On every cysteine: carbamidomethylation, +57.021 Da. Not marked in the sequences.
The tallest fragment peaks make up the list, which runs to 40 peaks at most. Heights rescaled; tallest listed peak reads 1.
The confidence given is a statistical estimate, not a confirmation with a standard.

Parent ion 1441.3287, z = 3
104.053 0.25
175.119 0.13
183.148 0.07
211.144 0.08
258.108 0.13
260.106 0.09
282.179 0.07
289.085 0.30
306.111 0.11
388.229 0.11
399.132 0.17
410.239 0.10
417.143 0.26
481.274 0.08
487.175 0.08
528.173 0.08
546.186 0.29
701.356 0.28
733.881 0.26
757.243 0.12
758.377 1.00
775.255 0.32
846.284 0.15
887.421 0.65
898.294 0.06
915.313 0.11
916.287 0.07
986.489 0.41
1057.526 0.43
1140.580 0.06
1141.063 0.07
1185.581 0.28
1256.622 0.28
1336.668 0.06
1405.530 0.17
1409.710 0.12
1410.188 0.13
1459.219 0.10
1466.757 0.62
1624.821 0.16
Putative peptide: (fo)-EMQENDASMQNVVFDYLHATAFQGTPLAQAVEGPSENVR
ID confidence: probable, 85%
Also possible: none
Mass error: -1.1 ppm
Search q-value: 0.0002
Protein: Cytochrome b-c1 complex subunit 1, mitochondrial (Uqcrc1, Q9CZ13)
Taxon: Mus musculus
Precursor neutral mass: 4320.964 Da
Order not fixed by the main ion series: E1-M2, N5-D6, S8-V12, V13-L17, H18-Q23, G24-T25, P26-L27, P34-E36, N37-V38
Assigned peaks:
imm. M	104.053
y1	175.119
internal-PL-CO	183.148
internal-PL	211.144
internal-QE	258.108
internal-MQ	260.106
internal-PLA	282.179
b2	289.085
y3	388.229
b3-H2O	399.132
internal-PLAQ	410.239
b3	417.143
internal-PLAQA	481.274
internal-QEND	487.175
b4-H2O	528.173
b4	546.186
y6	701.356
y14^2+	733.881
b6-H2O	757.243
y7	758.377
b6	775.255
b7	846.284
y8	887.421
b8-H2O	915.313
y9	986.489
y10	1057.526
y22^2+	1140.580
y11	1185.581
y12	1256.622
b12	1405.530
y27^2+	1459.219
y14	1466.757
y16	1624.821

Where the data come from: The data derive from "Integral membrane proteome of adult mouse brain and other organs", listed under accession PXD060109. The analysed material came from Mus musculus. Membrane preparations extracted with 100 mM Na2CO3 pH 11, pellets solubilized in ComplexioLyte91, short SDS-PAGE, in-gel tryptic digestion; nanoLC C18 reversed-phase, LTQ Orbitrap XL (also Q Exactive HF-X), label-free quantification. Conditions of this sample: genotype: wild type; material: skeletal muscle; extract: integral membrane fraction (carbonate-extracted); time: adult. The peptides come from proteins digested with trypsin.